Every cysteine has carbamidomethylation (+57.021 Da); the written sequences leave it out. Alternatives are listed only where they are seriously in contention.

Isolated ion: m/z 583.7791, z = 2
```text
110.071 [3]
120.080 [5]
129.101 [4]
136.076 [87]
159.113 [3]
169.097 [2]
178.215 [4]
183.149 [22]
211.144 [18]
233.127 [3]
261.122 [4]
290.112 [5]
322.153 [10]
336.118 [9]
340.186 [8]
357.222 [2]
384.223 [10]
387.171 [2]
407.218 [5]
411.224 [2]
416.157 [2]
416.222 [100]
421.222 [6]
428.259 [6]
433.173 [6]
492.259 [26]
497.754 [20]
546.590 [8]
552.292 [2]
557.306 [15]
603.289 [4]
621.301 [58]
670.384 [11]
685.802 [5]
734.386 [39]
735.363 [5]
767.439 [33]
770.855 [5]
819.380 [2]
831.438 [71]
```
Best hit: GDYPLEAVRM(+15.99)
Probability: 0.99
Alternative assignments: none
Mods: oxidation on M10
Formula: C50H79N13O17S
Mass error: -0.1 ppm
Explained intensity: 91%
Bonds covered: 7 of 9
Ions assigned:
- 322.153: y(2)+ +RM(+15.99)
- 421.222: y(3)+ +V
- 492.259: y(4)+ +A
- 621.301: y(5)+ +E
- 734.386: y(6)+ +L
- 831.438: y(7)+ +P
- 416.222: y(7)++
- 497.754: y(8)++ +Y
- 336.118: b(3)+ +GDY
- 433.173: b(4)+ +P
- 357.222: y(3)-CH4SO+
- 428.259: y(4)-CH4SO+
- 557.306: y(5)-CH4SO+
- 603.289: y(5)-H2O+
- 670.384: y(6)-CH4SO+
- 767.439: y(7)-CH4SO+
- 384.223: y(7)-CH4SO++
- 407.218: y(7)-H2O++
- 183.149: internal PL-CO
- 211.144: internal PL
- 233.127: internal YP-CO
- 261.122: internal YP
- 340.186: internal PLE
- 411.224: internal PLEA
- 136.076: imm Y

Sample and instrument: Experimental condition: run type: standard; material: synthetic tryptic peptide pool. Note that the data were acquired on Orbitrap Fusion ETD with HCD fragmentation. The peptides are synthetic standards.